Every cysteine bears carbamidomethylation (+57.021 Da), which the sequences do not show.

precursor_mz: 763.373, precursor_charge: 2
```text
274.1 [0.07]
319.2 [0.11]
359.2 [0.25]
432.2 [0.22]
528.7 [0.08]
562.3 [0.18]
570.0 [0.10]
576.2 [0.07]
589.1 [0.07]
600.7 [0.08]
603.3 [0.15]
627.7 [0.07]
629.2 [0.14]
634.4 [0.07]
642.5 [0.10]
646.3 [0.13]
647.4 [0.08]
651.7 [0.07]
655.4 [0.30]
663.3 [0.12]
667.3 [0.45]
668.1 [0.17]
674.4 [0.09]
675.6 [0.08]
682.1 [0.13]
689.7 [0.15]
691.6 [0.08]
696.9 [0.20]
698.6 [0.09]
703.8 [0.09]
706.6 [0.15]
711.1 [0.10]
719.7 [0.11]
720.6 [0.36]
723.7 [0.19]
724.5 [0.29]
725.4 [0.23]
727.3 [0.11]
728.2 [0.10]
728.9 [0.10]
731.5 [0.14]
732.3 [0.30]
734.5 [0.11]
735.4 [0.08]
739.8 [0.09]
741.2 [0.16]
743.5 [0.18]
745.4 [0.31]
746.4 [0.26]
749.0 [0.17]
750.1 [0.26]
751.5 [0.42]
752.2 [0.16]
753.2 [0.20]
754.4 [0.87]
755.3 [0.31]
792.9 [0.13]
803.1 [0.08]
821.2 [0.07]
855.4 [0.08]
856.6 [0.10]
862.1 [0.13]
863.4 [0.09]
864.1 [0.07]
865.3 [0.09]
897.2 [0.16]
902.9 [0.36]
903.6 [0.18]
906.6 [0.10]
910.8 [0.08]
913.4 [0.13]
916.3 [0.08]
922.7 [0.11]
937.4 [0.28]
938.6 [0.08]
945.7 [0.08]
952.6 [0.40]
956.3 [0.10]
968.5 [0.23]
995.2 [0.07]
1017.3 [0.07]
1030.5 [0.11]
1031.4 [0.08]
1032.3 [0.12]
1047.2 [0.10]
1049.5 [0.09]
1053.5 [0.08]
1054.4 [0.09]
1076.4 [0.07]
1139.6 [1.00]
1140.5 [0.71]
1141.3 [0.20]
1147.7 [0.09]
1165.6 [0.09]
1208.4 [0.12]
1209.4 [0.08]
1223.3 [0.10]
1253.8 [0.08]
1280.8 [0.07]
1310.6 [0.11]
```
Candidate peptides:
1. TDGISDNVYEIATK (prob. 95%)
Modifications: none
Calculated mass: 1524.7308 Da
Explained intensity: 26%
Bond coverage: 7 of 13
Protein: Puromycin-sensitive aminopeptidase (KP509_03G019600, A0A8T2UXW5)
Residues: 985-998
Marked peaks: 319.2: y3; 432.2: y4; 724.5: y6; 937.4: y8; 1139.6: y10; 655.4: y12²⁺; 274.1: b3; 589.1: b6; 1076.4: b10-H2O; 359.2: a4; 754.4: parent-H2O²⁺; 1140.5: y10 iso1

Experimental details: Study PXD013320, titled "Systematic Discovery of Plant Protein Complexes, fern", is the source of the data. This sample is of Ceratopteris richardii origin. The sample: run type: fraction series; material: frond extract; extract: native extract, size exclusion chromatography. The proteins had been digested by trypsin. Run on Orbitrap Fusion. Low-resolution MS/MS; allow 0.5 m/z on fragment masses.